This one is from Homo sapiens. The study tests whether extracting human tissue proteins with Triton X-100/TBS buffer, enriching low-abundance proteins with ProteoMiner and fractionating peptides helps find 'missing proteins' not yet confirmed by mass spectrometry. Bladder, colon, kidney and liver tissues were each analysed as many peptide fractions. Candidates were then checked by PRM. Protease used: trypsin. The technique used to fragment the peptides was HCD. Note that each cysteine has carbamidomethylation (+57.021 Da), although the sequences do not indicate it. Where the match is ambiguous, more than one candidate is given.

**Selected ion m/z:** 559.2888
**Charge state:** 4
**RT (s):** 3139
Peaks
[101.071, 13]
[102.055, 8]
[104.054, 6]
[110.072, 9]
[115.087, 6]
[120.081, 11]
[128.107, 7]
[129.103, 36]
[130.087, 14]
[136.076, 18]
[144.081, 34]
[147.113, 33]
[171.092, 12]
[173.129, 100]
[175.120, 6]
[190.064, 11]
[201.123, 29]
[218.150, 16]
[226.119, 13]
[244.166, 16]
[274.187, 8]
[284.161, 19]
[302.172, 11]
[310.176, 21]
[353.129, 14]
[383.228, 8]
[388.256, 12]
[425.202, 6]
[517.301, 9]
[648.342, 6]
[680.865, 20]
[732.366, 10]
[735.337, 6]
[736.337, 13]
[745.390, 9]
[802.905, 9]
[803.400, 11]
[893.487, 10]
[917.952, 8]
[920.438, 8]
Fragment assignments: {"147.113": "y1", "218.150": "y2", "388.256": "y4", "517.301": "y5", "648.342": "y6", "680.865": "y13²⁺", "745.390": "y14²⁺", "802.905": "y15²⁺", "201.123": "b2", "302.172": "b3", "129.103": "y1-H2O", "130.087": "y1-NH3", "732.366": "y7-NH3", "920.438": "y9-NH3", "284.161": "b3-H2O", "383.228": "b4-H2O", "173.129": "a2", "101.071": "Imm-Q", "102.055": "Imm-E", "104.054": "Imm-M", "803.400": "y15²⁺+i"}
First choice: SITVTQDEGIRPSTTMEGLAK
Confidence in the match: 99%
PTMs: none | Precursor mass error: +0.0 ppm | Explained intensity: 63% | Backbone bonds with an ion: 10 of 20 | Species: Homo sapiens